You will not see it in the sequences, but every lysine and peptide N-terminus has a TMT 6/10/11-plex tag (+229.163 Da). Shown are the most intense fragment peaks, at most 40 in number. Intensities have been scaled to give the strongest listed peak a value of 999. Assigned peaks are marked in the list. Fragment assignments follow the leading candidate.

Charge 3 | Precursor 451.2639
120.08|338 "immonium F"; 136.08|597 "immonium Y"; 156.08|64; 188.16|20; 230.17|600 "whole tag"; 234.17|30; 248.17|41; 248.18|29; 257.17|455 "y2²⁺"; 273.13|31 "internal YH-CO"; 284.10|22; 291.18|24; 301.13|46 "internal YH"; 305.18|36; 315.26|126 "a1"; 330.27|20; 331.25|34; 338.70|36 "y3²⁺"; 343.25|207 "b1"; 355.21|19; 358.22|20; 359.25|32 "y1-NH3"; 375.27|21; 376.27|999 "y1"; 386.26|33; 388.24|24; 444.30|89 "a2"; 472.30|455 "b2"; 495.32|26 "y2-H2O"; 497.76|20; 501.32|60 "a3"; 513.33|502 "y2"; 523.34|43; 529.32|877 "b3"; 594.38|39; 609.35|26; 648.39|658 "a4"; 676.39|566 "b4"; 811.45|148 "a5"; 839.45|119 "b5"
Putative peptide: LEGFYHK
Probability: 0.99
Modifications: only the fixed ones
Bond coverage: 6 of 6
Stretches of unproven order: none

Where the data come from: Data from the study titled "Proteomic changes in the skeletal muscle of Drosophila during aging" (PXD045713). The biological material was derived from Drosophila melanogaster. The study asks how the skeletal muscle proteome of Drosophila changes with age, as part of work on the ubiquitin-conjugating enzyme UBE2D/eff in proteostasis. Thoraces from young (1-week) and old (8-week) male w1118 flies (5 biological replicates each) were TMT-labelled, pooled and fractionated, so every run holds all samples. Conditions of this sample: run type: fraction series; strain: w1118; material: thorax (skeletal muscle), male; mixed conditions: age 1 week and 8 weeks; fraction: 3. The digesting enzyme was trypsin. Which instrument and fragmentation? Orbitrap Fusion and HCD.